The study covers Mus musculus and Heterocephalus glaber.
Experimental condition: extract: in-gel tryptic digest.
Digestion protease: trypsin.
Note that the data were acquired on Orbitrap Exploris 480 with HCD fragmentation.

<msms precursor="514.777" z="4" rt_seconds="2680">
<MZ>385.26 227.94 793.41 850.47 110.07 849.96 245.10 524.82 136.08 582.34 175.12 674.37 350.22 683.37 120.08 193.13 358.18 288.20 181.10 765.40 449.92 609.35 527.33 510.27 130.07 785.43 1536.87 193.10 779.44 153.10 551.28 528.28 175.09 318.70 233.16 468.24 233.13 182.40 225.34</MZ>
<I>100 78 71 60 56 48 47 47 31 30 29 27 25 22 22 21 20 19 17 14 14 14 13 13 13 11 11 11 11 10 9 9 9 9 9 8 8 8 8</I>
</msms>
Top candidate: PM[Oxidation]ILGYW[Oxidation]DLRGISHPIR [85%]
Mods: oxidation on M2 and oxidation on W7
Molecular formula: C94H146N26O24S
Calculated mass: 2055.0724 Da
Share of listed intensity explained: 71%
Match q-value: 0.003
Protein: Glutathione S-transferase (LOC101705794, A0AAX6PK27)
Annotation: 110.07 immonium H; 136.08 immonium Y; 175.12 y1; 181.10 b2-CH4SO; 193.13 y3^2; 245.10 b2; 288.20 y2; 350.22 y9^3; 358.18 b3; 385.26 y3; 510.27 y12^3; 524.82 y9^2; 582.34 y10^2; 609.35 y5; 674.37 y11-H2O^2; 683.37 y11^2; 793.41 y13^2; 849.96 y14^2; 850.47 y14^2 iso1